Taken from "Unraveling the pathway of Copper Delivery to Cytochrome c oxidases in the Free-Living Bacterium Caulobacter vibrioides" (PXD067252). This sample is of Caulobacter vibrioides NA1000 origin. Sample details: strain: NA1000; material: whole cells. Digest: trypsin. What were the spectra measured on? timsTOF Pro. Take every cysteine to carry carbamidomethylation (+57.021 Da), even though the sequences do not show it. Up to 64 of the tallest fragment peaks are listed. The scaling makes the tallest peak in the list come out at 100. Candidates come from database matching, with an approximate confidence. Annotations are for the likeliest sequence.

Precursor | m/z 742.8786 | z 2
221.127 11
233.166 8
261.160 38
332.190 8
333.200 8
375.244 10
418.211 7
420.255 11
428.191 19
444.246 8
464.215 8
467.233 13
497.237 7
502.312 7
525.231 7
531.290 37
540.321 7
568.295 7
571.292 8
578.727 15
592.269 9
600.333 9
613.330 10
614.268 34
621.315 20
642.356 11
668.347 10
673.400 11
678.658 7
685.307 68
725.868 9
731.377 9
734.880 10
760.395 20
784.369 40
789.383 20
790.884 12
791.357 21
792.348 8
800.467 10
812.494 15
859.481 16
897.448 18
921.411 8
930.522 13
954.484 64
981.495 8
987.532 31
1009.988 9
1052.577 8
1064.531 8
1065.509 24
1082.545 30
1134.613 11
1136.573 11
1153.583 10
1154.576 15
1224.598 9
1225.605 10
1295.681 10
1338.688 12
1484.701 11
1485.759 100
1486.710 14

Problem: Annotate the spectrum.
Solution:
428.191: y4
614.268: y5 +W
685.307: y6 +A
784.369: y7 +V
897.448: y8 +L
954.484: y9 +G
1082.545: y10 +Q
1153.583: y11 +A
1224.598: y12 +A
261.160: b2 +FL
531.290: b5 +AAQ
800.467: b8 +GLV
1295.681: b12
1064.531: y10-H2O
1065.509: y10-NH3
568.295: y11-H2O^2
571.292: b6-NH3
668.347: b13-NH3^2
233.166: a2
1225.605: y12+i

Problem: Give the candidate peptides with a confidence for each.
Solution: FLAAQGLVAWTHGN
Estimated probability: 0.90
Other candidates: none close

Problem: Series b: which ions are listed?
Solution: b2, b5, b8 and b12.

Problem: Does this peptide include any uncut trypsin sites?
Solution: None were missed.